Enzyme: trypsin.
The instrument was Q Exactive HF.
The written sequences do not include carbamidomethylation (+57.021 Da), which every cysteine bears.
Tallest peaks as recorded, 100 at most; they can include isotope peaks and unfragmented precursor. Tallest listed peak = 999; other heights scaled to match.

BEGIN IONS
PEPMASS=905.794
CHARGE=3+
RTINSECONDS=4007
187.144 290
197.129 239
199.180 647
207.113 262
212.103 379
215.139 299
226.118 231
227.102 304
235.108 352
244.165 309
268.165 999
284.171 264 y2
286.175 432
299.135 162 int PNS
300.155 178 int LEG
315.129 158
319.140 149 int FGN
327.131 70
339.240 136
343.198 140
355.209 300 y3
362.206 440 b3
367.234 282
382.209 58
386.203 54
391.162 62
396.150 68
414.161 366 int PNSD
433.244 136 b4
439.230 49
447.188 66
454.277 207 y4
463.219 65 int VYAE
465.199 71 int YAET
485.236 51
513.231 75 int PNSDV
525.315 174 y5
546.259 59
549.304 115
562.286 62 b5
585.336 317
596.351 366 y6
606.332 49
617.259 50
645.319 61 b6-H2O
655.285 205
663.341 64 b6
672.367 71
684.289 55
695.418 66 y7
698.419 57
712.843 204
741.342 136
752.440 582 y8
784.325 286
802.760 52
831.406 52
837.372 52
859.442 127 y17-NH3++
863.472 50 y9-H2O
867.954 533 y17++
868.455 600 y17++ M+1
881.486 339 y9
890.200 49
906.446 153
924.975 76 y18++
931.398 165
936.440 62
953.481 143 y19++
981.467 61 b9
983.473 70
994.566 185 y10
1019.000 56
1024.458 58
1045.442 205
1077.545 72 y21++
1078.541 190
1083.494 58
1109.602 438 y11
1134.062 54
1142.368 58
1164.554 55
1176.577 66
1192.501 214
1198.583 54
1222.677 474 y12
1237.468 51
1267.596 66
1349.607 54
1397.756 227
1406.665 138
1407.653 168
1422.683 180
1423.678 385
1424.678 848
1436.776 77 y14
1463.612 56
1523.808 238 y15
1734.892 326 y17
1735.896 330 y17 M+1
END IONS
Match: VVYAETFGNPNSDVLDLEGVAAVAHK (confident)
Monoisotopic mass: 2714.3552 Da
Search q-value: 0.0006
Neutral mass: 2714.360 Da
Order not fixed by the main ion series: V1-Y3, P10-N11, D13-V14, H25-K26